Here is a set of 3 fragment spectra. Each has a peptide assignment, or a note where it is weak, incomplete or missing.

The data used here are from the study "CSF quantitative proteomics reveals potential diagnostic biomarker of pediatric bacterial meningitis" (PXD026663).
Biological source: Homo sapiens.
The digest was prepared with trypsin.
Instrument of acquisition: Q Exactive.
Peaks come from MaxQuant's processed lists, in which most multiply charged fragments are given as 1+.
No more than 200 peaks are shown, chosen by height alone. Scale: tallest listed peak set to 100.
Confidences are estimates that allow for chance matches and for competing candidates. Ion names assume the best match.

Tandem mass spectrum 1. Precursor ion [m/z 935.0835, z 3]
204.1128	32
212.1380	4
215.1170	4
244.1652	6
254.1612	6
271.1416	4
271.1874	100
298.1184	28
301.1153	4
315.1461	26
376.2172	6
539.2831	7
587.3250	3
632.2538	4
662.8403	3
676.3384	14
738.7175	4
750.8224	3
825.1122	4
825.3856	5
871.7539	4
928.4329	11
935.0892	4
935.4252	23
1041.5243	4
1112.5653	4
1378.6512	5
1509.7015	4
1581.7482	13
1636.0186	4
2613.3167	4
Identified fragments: 376.2172: y3, 539.2831: y4, 676.3384: y5, 928.4329: y7, 1041.5243: y8, 1112.5653: y9, 1378.6512: y11, 1509.7015: y12, 315.1461: b2, 298.1184: b2-NH3, 935.0892: parent 3+, 271.1416: internal GNV, 301.1153: internal EGN
Possible peptides:
- WQEGNVFSC[Carbamidomethyl]SVMHEALHN[Deamidated]HYTQK - 90%
Monoisotopic mass: 2802.2279 Da
Precursor error: +0.3 ppm
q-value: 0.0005

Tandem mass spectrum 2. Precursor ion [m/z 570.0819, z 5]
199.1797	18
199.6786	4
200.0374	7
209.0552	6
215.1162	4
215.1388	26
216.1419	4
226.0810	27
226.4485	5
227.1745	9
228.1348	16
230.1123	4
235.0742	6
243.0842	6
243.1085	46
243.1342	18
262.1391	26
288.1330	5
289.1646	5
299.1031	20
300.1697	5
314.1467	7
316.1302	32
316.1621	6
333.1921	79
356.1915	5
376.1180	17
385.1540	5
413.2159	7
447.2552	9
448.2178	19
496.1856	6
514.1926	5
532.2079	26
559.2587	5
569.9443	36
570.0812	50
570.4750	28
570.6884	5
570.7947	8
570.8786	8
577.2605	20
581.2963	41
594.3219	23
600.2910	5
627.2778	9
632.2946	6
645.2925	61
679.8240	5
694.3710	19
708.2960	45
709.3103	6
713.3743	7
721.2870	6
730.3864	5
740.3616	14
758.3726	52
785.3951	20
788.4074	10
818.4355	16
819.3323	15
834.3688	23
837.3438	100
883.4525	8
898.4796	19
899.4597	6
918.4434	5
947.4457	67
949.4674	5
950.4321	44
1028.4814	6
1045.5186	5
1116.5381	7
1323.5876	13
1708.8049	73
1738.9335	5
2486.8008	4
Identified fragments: 262.1391: y2, 447.2552: y4, 594.3219: y5, 788.4074: y6, 1045.5186: y8, 1116.5381: y9, 679.8240: y11 2+, 235.0742: b2, 721.2870: b7, 834.3688: b8, 947.4457: b9, 1028.4814: y8-NH3, 413.2159: b5-CH4SO, 883.4525: b9-CH4SO, 570.0812: parent 5+, 949.4674: parent 3+
Possible peptides:
- SM[Oxidation]GGKEDLIWELLNQAQEH[Carbamidomethyl]FGKDK - 35%

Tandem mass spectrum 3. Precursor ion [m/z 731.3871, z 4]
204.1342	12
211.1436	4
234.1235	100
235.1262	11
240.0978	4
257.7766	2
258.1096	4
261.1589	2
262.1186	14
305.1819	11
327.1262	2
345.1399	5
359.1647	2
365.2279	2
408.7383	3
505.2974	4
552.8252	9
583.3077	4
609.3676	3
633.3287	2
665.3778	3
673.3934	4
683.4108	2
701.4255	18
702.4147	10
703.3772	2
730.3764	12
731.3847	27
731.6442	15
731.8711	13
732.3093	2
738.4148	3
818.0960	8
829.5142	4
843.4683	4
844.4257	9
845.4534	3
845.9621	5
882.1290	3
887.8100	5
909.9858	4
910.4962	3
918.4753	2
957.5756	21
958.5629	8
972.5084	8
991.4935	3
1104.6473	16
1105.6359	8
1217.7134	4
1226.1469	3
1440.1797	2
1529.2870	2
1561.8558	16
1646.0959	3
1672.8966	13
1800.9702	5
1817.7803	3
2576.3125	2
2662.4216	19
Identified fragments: 204.1342: y2, 305.1819: y3, 505.2974: y5, 701.4255: y7, 829.5142: y8, 957.5756: y10, 1104.6473: y11, 552.8252: y11 2+, 1217.7134: y12, 609.3676: y12 2+, 673.3934: y13 2+, 1561.8558: y15, 845.4534: y16 2+, 909.9858: y17 2+, 1226.1469: y22 2+, 887.8100: y24 3+, 262.1186: b2, 844.4257: b7, 991.4935: b8, 683.4108: y7-H2O, 1672.8966: y16-NH3, 1800.9702: y17-H2O, 234.1235: a2, 731.3847: parent 4+, 211.1436: internal PI, 240.0978: internal EQ-H2O, 258.1096: internal EQ, 261.1589: internal FL, 345.1399: internal EQS, 583.3077: internal PIKED, 730.3764: internal PIKEDF, 235.1262: a2 isotope, 845.9621: y16 2+ isotope
Possible peptides:
- [Carbamidomethyl]-GFPIKEDFLEQSEQLFGAKPVSLTGK - 70%